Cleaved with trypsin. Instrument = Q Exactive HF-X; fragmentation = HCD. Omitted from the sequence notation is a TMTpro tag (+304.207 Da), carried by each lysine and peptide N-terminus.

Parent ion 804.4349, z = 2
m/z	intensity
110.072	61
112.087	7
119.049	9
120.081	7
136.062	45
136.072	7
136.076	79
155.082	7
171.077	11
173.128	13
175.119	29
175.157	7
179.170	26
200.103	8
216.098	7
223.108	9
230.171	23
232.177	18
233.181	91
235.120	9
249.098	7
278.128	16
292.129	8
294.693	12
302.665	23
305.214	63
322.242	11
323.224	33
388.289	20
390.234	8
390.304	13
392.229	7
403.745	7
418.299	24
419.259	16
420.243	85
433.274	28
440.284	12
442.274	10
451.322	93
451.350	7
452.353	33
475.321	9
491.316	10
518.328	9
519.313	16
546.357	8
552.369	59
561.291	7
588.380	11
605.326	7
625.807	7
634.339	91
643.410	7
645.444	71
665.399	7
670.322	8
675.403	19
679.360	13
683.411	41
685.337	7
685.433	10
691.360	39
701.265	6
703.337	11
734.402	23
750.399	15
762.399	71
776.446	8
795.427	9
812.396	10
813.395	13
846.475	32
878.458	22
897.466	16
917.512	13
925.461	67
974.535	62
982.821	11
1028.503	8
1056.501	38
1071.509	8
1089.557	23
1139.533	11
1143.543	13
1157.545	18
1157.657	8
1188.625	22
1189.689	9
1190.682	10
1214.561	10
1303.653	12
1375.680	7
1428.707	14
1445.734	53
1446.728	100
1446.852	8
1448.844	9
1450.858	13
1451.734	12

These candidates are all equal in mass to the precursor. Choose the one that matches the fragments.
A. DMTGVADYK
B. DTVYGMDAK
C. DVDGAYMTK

C, that is, DVDGAYMTK.

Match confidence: very strong
Assigned peaks: immonium Y 136.08; int GAY 292.13; intact tag 305.21; b_1 420.24; y_1 451.32; a_2 491.32; b_2 519.31; y_2 552.37; b_3 634.34; y_3-H2O 665.40; y_3 683.41; b_4 691.36; a_5 734.40; b_5 762.40; precursor-H2O²⁺ 795.43; y_4 846.48; a_6 897.47; y_5 917.51; b_6 925.46; y_6 974.54; a_7 1028.50; b_7 1056.50; y_7 1089.56; b_8-H2O 1139.53; b_8 1157.55; y_8 1188.63